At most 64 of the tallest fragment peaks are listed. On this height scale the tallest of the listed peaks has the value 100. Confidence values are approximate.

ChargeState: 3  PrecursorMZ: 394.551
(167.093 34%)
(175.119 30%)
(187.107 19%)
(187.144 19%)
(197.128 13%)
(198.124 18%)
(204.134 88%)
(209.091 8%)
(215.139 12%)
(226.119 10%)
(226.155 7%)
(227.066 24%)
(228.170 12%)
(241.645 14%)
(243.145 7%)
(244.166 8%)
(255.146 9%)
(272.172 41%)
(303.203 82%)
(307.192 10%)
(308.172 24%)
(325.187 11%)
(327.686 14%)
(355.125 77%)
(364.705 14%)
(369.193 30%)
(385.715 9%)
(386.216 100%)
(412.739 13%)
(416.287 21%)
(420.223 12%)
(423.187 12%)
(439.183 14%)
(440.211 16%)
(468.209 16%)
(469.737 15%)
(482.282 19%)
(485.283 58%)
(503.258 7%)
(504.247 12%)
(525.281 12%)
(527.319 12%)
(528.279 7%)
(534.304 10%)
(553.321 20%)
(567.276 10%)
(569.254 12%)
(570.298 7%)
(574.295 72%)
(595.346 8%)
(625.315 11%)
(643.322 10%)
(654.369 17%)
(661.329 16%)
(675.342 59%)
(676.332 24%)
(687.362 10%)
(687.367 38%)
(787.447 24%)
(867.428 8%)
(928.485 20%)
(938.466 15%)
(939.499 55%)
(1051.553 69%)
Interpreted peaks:
y1 175.119
b2-NH3 226.119
y3++ 241.645
b2 243.145
y5++ 327.686
y2 369.193
y7++ 412.739
y3 482.282
b5 528.279
y9++ 534.304
y4 553.321
y5 654.369
y8 939.499
Proposed peptides: {"NKDGLTALH(cam)R": "90%"}
Chemical formula: C49H84N18O16
Theoretical neutral mass: 1180.6313 Da
Share of listed intensity explained: 16%
Bond coverage: 8 of 9
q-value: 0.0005
Protein match: Uncharacterized protein (BKM63_19670, A0A1J7C3A5)
Protein positions: 435-444
Taxon: Flavobacterium johnsoniae

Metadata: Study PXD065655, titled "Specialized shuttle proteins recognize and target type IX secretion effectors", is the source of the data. The sample is from Flavobacterium johnsoniae. Conditions of this sample: strain: CJ1827 (streptomycin-resistant derivative of ATCC 17061); material: cell lysate; medium: Casitone Yeast Extract (CYE); extract: anti-GFP co-immunoprecipitation after DSSO cross-linking. Protein cleavage by trypsin. Instrument = Q Exactive Plus. The software merged each recognised isotope cluster into one peak at charge 1.